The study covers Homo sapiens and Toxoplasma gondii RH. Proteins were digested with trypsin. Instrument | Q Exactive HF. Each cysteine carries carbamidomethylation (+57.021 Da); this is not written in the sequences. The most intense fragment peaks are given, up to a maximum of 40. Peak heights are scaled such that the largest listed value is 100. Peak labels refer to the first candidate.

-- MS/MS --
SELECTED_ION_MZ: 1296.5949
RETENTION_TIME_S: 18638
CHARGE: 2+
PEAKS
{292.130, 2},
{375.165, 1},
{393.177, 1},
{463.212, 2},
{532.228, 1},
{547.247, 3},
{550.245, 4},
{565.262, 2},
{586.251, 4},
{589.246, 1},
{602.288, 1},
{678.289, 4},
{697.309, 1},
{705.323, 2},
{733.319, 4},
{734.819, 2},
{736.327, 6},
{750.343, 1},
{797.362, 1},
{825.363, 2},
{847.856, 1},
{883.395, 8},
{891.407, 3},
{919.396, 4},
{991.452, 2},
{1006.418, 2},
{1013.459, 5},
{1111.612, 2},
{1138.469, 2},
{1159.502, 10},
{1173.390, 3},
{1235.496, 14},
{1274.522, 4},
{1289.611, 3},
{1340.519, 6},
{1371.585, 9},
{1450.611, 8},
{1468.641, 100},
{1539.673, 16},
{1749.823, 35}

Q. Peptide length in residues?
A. Residues: 23.

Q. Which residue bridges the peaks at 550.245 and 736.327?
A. That is a gap of 186.082, so it matches tryptophan (W) (residue mass 186.079).

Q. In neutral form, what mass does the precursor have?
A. It is 2591.175 Da, since (m/z − 1.00728) × 2 gives that value.

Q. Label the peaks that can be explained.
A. 463.21 y5, 550.25 y6 +S, 736.33 y7 +W, 883.40 y8 +F, 1159.50 y10 +FE, 1274.52 y11 +D, 1371.59 y12 +P, 1468.64 y13 +P, 734.82 y13 2+, 1539.67 y14 +A, 1749.82 y16 +PI, 565.26 b5, 532.23 y6-H2O, 1450.61 y13-H2O, 547.25 b5-H2O, 678.29 b6-H2O, 825.36 b7-H2O, 292.13 internal-YQ, 375.17 internal-TYQ-H2O, 393.18 internal-TYQ, 586.25 internal-PPDFE, 733.32 internal-PPDFEF

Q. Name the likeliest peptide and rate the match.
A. ATYQTMFPIAPPDFEFWSGGDSK (very strong)

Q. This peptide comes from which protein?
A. SAG-related sequence SRS25 (BN1205_035070, B9PSP5, Toxoplasma gondii), residues 85 to 107.

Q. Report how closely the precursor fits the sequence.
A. The computed m/z is 1296.5912; the error is therefore +2.8 ppm.